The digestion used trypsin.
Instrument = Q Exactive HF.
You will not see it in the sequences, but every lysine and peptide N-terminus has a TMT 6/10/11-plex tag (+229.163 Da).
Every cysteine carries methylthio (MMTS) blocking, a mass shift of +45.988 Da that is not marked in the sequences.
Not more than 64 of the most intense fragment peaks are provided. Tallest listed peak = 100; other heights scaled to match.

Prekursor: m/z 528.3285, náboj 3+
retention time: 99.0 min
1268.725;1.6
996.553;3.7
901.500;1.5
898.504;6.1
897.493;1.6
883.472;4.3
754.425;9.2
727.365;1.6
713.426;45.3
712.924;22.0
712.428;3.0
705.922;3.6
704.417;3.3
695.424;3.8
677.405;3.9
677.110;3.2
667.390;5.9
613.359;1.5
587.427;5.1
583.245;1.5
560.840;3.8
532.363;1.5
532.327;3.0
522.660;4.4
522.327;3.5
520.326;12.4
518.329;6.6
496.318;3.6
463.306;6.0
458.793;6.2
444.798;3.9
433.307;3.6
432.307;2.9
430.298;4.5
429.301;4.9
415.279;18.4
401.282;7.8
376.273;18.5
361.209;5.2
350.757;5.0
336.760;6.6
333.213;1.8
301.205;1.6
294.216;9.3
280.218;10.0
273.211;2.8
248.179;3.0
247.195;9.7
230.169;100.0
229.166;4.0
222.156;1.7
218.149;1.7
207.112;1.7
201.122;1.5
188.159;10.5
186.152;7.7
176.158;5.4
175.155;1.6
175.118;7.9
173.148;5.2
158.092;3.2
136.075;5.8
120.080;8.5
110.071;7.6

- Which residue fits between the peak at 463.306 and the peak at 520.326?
  Between the peaks lies a gap of 57.020, matching glycine (G), for which the residue mass is 57.021.

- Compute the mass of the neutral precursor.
  Computed: 1581.964 Da. Method: (m/z − 1.00728) × 3.

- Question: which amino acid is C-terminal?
  Lysine, written K.

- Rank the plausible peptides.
  KIESFGSK (confident, 99%)

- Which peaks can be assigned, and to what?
    120.080 imm F
  230.169 intact tag
  294.216 b1++
  350.757 b2++
  376.273 y1+
  415.279 b3++
  458.793 b4++
  463.306 y2+
  520.326 y3+
  522.327 precursor-H2O+++
  522.660 precursor-H2O+++ iso1
  532.327 b5++
  560.840 b6++
  587.427 b1+
  667.390 y4+
  754.425 y5+
  883.472 y6+
  996.553 y7+